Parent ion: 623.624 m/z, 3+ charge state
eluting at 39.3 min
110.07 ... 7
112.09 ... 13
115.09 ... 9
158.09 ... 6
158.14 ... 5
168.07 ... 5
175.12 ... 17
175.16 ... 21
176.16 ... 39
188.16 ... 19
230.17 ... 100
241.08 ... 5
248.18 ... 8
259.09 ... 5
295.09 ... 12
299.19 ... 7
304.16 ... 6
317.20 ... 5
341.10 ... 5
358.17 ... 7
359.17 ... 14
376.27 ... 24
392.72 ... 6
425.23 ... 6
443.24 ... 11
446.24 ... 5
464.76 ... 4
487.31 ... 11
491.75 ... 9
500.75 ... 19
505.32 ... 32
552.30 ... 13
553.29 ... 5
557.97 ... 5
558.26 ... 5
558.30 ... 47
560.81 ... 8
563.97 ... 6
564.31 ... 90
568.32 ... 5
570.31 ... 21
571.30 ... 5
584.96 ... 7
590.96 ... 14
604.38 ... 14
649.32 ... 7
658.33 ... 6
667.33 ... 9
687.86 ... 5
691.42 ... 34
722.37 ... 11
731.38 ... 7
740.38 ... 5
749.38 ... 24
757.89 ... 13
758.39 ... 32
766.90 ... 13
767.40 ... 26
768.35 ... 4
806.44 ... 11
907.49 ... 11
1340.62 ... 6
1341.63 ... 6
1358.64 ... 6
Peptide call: [TMT6plex]-SGS[Phospho]QGRT[Phospho]DSVEK[TMT6plex]
How sure: 55%
Alternative assignments: [TMT6plex]-S[Phospho]GSQGRT[Phospho]DSVEK[TMT6plex] (confidence 30%); [TMT6plex]-SGS[Phospho]QGRTDS[Phospho]VEK[TMT6plex] (confidence 5%)
Protein match: Pre-mRNA-splicing factor 38B (PRPF38B, Q5VTL8)
Species: Homo sapiens
Labelled peaks, assuming the first:
- y(1), 376.27
- y(2), 505.32
- y(3), 604.38
- y(4), 691.42
- y(5), 806.44
- b(1), 317.20
- y(2)-H2O, 487.31
- b(3)-H3PO4, 443.24
- b(4)-H3PO4, 571.30
- b(6)-H3PO4²⁺, 392.72
- parent-H3PO4³⁺, 590.96
- imm(R-NH3), 112.09
- intact tag, 230.17

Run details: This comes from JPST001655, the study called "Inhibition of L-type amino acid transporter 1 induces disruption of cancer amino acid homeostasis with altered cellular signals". organism=Homo sapiens. Experimental condition: material: biliary tract cancer cells; strain: KKU-100; time: 30 min; extract: Fe(III)-IMAC phosphopeptide enrichment. Protease used: trypsin. Instrument: Q Exactive.